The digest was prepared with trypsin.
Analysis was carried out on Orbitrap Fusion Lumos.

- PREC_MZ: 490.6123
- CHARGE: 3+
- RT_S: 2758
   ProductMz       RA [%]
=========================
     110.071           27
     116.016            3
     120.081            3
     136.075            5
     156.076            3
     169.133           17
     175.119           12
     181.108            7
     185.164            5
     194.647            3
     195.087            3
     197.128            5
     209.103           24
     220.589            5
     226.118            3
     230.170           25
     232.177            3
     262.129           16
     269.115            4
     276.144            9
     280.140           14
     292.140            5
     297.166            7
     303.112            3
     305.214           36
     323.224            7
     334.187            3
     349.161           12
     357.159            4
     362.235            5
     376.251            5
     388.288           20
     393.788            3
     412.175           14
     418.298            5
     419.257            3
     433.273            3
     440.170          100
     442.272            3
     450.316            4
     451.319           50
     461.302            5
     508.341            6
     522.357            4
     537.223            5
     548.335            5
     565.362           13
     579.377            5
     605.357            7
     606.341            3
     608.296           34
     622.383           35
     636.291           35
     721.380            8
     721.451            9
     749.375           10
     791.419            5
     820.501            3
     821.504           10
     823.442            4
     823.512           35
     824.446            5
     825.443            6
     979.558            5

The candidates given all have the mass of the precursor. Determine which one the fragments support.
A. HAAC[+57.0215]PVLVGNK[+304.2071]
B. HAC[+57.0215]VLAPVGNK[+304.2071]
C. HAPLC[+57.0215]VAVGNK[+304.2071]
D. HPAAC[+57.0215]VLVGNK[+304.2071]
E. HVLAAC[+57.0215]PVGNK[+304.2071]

HAAC[+57.0215]PVLVGNK[+304.2071], labeled A. Matching b and y ions: 12 for A, 6 for B, 6 for C, 8 for D and 5 for E.

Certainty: 0.99
Fragment matches: 451.319 (y1), 565.362 (y2), 622.383 (y3), 721.451 (y4), 209.103 (b2), 280.140 (b3), 440.170 (b4), 220.589 (b4^2), 537.223 (b5), 269.115 (b5^2), 636.291 (b6), 749.375 (b7), 548.335 (y2-17), 605.357 (y3-17), 262.129 (b3-18), 181.108 (a2), 412.175 (a4), 608.296 (a6), 721.380 (a7), 169.133 (internal-PV-28), 197.128 (internal-PV), 303.112 (internal-AAC[+57.0215]), 357.159 (internal-C[+57.0215]PV), 110.071 (immonium H), 305.214 (cleaved tag)